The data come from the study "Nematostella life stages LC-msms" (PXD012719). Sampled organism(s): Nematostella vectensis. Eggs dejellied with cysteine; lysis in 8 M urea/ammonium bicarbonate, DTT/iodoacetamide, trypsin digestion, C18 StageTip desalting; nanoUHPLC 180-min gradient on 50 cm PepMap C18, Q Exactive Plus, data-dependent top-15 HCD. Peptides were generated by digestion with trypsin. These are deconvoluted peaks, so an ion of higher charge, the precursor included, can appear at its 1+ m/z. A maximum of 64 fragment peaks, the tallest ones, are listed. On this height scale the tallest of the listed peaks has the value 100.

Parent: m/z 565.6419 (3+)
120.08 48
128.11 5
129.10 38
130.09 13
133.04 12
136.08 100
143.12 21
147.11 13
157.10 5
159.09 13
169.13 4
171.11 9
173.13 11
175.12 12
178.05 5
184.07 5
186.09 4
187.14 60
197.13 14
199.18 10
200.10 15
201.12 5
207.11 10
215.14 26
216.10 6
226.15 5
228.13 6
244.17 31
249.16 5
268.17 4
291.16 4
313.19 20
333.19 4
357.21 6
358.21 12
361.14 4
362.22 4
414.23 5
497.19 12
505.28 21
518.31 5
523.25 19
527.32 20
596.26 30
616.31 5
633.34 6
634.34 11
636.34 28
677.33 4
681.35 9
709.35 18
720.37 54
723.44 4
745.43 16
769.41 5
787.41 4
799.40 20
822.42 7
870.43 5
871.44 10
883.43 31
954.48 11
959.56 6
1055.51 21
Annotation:
y1 +K	147.11
y2 +P	244.17
y3 +N	358.21
y4 +F	505.28
y5 +Q	633.34
y6 +S	720.37
y7 +Y	883.43
y8 +A	954.48
y9 +T	1055.51
b2 +TL	215.14
b4 +AQ	414.23
b5 +L	527.32
y1-H2O	129.10
y1-NH3	130.09
y2-H2O	226.15
y5-NH3	616.31
b2-H2O	197.13
b3-H2O	268.17
b7-H2O	723.44
a2	187.14
internal AQ	200.10
internal SQ	216.10
internal LAQ	313.19
F immonium	120.08
Y immonium	136.08
Likeliest peptide: TLAQLITAYSQFNPK - 99%
Formula: C78H123N19O23
Calculated mass: 1693.9039 Da
Precursor error: -0.0 ppm
Share of listed intensity explained: 61%
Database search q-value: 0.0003
Protein: Signal recognition particle subunit SRP72 (NEMVEDRAFT_v1g85930, A7RLD9)
Taxon: Nematostella vectensis
Measured neutral mass: 1693.904 Da